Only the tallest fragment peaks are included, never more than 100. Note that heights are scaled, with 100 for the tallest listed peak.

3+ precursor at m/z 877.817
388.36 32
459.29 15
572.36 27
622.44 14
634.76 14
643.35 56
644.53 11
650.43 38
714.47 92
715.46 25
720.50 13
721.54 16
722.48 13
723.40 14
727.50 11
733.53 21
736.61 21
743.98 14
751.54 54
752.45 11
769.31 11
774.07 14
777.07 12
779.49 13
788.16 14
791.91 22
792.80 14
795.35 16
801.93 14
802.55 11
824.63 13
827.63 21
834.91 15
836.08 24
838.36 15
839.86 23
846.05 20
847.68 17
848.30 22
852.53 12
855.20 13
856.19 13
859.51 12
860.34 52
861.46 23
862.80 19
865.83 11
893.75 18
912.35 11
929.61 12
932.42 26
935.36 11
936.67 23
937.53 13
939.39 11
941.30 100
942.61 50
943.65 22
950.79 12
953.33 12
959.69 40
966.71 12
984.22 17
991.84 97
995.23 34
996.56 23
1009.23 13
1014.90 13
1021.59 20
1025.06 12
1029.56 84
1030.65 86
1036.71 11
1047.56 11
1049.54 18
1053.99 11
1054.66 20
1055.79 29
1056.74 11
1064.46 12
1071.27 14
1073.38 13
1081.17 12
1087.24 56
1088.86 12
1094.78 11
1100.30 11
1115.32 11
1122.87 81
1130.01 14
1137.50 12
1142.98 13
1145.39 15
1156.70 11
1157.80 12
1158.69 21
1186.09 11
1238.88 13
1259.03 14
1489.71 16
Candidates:
- LFFLETPSNPLTEISDIAAIAAVAK (almost certain)
PTMs: none
Chemical formula: C122H195N27O37
Theoretical neutral mass: 2630.4207 Da
Intensity explained: 50%
Bond coverage: 14 of 24
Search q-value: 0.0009
Order not fixed by the main ion series: L1-F2, F3-E5, P7-S8, P10-E13, A22-K25
Fragment assignments: 388.36 is y4+; 459.29 is y5+; 572.36 is y6+; 643.35 is y7+; 644.53 is y7+ M+1; 650.43 is b5+; 714.47 is y8+; 715.46 is y8+ M+1; 751.54 is b6+; 752.45 is b6+ M+1; 791.91 is y16++; 801.93 is b14++; 827.63 is y9+; 935.36 is b8+; 941.30 is y19++; 942.61 is y10+; 943.65 is y10+ M+1; 959.69 is b17++; 991.84 is y20++; 995.23 is b18++; 1029.56 is y11+; 1030.65 is b19++; 1049.54 is b9+; 1087.24 is b20++; 1122.87 is b21++; 1186.09 is y23++; 1489.71 is b13+

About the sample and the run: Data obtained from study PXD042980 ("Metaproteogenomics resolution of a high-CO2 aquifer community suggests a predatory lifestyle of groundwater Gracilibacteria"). Sample details: organism: groundwater microbial community; material: filtered groundwater biomass; setting: high-CO2 cold-water geyser groundwater; extract: SDS protein extract, in-gel tryptic digest. The digestion used trypsin. The spectra come from LTQ Orbitrap Elite, and fragmentation was by CID. Fragment masses are of low resolution, good to about 0.5 m/z.